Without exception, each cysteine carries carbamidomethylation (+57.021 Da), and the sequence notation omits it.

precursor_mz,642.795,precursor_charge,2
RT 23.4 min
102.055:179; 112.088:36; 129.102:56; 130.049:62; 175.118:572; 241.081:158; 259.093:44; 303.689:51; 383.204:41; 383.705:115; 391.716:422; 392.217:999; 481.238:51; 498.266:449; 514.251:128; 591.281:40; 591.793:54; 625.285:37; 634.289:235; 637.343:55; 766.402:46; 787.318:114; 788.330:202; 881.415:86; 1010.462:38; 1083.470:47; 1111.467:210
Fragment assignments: 175.118 = y1 +R; 498.266 = y4 +PPE; 391.716 = y6++ +QR; 130.049 = b1 +[+42.0106]-S; 259.093 = b2 +E; 787.318 = b6; 383.204 = y3-H2O; 481.238 = y4-NH3; 637.343 = y5-NH3; 241.081 = b2-H2O; 102.055 = a1; 112.088 = imm R-NH3
Putative peptide: [+42.0106]-SEEDQRPPER (confidence 99%)
Modifications: acetylation on the N-terminus
Calculated mass: 1283.5742 Da
Share of listed intensity explained: 48%
Organism: Amycolatopsis mediterranei
Precursor neutral mass: 1283.575 Da
Residues whose order the peaks leave open: E3-D4, Q5-R6, P7-E9

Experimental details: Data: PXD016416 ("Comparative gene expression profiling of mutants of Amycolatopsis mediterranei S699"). The sample was sourced from Amycolatopsis mediterranei S699. Sample conditions: material: cells. Protease for the digest: trypsin. The instrument in this experiment was Q Exactive.